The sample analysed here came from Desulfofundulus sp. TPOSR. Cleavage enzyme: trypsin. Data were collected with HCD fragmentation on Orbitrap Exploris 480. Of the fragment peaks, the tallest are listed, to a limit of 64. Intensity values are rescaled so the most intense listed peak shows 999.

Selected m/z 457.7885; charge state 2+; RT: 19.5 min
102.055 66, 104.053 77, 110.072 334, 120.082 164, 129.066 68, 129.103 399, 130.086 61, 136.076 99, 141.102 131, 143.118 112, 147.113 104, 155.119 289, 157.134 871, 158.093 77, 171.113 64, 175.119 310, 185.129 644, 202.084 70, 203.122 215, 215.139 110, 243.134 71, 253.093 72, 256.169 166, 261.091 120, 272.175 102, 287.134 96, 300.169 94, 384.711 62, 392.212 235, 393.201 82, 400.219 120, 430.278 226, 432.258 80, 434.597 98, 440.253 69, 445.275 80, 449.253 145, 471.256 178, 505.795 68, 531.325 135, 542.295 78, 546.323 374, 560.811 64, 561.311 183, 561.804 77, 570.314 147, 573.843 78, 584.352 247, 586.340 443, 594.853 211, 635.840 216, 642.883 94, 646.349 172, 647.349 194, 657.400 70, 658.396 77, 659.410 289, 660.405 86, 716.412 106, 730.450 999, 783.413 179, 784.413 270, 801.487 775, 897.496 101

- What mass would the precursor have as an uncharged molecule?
  Taking the proton mass 1.00728 off the m/z and then multiplying by 2 gives 913.562 Da.

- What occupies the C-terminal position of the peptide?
  Lysine, written K.

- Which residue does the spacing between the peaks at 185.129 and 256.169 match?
  Taking the difference yields 71.040, in agreement with alanine (A), residue mass 71.037.

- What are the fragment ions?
  y1 (147.113), y4 (445.275), y5 (546.323), y6 (659.410), y7 (730.450), y8 (801.487), b2 (185.129), b3 (256.169), y1-H2O (129.103), y1-NH3 (130.086), a2 (157.134), int(TNA) (287.134), int(AITN) (400.219)

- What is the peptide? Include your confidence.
  IAAITNAIK (99%)

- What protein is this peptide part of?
  Competence protein ComFB (SAMN02745219_00892, A0A1M6DF55, Desulfofundulus thermosubterraneus), residues 74 to 82.

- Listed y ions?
  y1, y4, y5, y6, y7 and y8.

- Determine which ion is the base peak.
  Ion y7 is the peak at m/z 730.450: the last 7 residues (AITNAIK), charge 1+.